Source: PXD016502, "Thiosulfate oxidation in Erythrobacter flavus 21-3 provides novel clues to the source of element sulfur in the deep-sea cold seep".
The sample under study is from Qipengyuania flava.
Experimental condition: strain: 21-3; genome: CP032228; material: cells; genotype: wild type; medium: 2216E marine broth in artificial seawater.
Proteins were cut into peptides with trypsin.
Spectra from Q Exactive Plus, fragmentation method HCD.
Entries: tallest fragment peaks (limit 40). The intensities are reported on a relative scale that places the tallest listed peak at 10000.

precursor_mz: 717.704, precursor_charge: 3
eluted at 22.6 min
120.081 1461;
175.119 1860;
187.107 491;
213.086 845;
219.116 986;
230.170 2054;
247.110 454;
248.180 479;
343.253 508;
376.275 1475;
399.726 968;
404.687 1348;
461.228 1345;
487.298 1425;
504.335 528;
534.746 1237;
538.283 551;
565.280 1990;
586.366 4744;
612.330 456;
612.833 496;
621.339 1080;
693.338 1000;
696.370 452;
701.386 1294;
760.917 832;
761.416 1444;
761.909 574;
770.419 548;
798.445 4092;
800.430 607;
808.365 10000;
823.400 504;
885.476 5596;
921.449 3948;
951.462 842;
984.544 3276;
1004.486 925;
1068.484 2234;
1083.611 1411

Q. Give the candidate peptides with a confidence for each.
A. {"(tmt)-YGDQDLM(ox)VVSPDVGGVVR": "99%"}

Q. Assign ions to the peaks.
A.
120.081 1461 [?];
175.119 1860 [y1];
187.107 491 [internal VS];
213.086 845 [internal PD];
219.116 986 [internal M(ox)V-CO];
230.170 2054 [intact tag];
247.110 454 [internal M(ox)V];
248.180 479 [?];
343.253 508 [?];
376.275 1475 [?];
399.726 968 [y8(2+)];
404.687 1348 [?];
461.228 1345 [?];
487.298 1425 [y5];
504.335 528 [?];
534.746 1237 [?];
538.283 551 [?];
565.280 1990 [b3];
586.366 4744 [y6];
612.330 456 [?];
612.833 496 [?];
621.339 1080 [?];
693.338 1000 [b4];
696.370 452 [precursor-CH4SO(3+)];
701.386 1294 [y7];
760.917 832 [?];
761.416 1444 [?];
761.909 574 [?];
770.419 548 [?];
798.445 4092 [y8];
800.430 607 [?];
808.365 10000 [b5];
823.400 504 [?];
885.476 5596 [y9];
921.449 3948 [b6];
951.462 842 [?];
984.544 3276 [y10];
1004.486 925 [b7-CH4SO];
1068.484 2234 [b7];
1083.611 1411 [y11]

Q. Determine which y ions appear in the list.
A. y1, y5, y6, y7, y8, y9, y10 and y11.

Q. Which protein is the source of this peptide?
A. Ribose-phosphate pyrophosphokinase (prs, A0A222ERM1), residues 156 to 173.

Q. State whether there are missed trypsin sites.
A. Zero missed sites.